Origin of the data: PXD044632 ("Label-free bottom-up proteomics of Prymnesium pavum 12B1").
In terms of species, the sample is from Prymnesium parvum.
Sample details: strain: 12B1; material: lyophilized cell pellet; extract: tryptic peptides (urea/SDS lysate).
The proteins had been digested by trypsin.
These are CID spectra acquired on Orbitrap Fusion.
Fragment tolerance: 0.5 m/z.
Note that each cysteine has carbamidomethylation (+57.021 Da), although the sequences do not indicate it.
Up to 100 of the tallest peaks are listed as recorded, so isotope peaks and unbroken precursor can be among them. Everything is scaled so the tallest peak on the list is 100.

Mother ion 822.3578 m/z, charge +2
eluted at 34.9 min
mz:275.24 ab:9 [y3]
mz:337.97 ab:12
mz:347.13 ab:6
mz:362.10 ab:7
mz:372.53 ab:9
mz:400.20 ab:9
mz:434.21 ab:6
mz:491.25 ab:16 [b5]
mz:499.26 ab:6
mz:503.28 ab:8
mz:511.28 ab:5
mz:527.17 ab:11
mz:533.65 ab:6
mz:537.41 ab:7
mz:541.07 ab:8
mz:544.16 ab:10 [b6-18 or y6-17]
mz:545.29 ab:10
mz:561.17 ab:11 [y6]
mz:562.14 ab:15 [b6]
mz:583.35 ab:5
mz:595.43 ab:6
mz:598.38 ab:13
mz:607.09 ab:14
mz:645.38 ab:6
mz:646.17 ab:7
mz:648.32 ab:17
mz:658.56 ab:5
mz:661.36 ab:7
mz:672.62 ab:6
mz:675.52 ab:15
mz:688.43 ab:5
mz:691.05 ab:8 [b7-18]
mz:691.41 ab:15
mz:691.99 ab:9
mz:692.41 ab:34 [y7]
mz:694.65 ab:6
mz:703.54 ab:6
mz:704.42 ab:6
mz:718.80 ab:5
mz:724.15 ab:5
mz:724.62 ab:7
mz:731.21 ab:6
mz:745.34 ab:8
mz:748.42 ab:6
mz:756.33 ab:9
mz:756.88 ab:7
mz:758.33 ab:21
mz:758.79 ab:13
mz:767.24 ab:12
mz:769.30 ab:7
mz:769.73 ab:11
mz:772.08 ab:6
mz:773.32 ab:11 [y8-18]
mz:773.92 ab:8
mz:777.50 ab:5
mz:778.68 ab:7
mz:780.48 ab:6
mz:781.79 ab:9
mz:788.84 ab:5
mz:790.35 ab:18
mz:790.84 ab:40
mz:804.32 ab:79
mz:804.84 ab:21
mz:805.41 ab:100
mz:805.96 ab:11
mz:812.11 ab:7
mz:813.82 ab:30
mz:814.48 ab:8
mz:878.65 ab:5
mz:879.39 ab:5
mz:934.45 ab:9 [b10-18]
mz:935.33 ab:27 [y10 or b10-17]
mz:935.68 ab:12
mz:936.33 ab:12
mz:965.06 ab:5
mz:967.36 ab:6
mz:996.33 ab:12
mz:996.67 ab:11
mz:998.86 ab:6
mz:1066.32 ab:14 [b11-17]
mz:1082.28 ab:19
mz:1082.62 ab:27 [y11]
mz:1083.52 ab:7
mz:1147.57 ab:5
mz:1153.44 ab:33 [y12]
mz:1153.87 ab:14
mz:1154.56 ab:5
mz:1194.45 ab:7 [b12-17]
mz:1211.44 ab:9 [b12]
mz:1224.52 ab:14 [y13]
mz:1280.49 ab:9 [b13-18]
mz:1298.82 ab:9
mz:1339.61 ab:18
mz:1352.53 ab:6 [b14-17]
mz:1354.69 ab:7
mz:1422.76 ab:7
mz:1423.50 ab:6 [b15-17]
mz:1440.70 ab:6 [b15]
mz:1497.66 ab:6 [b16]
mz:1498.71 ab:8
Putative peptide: TGM[+15.9949]NAAM[+15.9949]GSVMQSAAGK [secure]
Modified residues: oxidation on M3 and oxidation on M7 | Matched intensity: 24% | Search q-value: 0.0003 | Protein: Golgi apparatus membrane protein TVP23 homolog (AB1Y20_008780, A0AB34IUE5) | Observed mass: 1642.701 Da | Order not shown by the fragments: T1-N4, M7-V10, S13-A14